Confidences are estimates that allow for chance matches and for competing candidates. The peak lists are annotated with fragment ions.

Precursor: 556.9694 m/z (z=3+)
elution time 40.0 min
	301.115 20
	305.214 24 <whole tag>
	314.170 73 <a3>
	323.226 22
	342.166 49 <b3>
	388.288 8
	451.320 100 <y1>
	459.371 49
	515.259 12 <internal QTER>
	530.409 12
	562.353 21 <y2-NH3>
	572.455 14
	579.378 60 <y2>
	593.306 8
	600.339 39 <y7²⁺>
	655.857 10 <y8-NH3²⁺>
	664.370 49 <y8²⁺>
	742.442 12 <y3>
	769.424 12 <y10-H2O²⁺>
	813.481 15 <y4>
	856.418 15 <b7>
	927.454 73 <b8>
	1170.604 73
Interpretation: (ac)-ADIQTERAYQK(tmtpro)
Assignment confidence: very strong
Monoisotopic mass: 1667.8803 Da | Share of listed intensity explained: 73% | Bond coverage: 6 of 10 | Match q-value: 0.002 | Organism: Homo sapiens | Residues the ladder does not order: A1-I3, T5-R7

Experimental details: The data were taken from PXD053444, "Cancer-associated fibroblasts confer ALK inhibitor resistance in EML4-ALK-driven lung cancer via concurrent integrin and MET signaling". The biological material was derived from Homo sapiens. The study asks how cancer-associated fibroblasts make EML4-ALK-driven non-small cell lung cancer cells resistant to ALK kinase inhibitors. Cell-type-specific labelling with amino acid precursors (CTAP) was combined with TMTpro 16-plex expression proteomics to compare cancer cells in monoculture and in coculture with fibroblasts, treated with vehicle (DMSO) or an ALK inhibitor, with 4 replicates each. All runs here are high-pH fractions of one multiplexed pool. Urea lysis, reduction/alkylation, Lys-C digestion, TMTpro 16-plex labelling, pooling, high-pH reversed-phase fractionation into 24 concatenated fractions; nanoLC C18 120-min gradient, Q Exactive HF-X, top-20 DDA.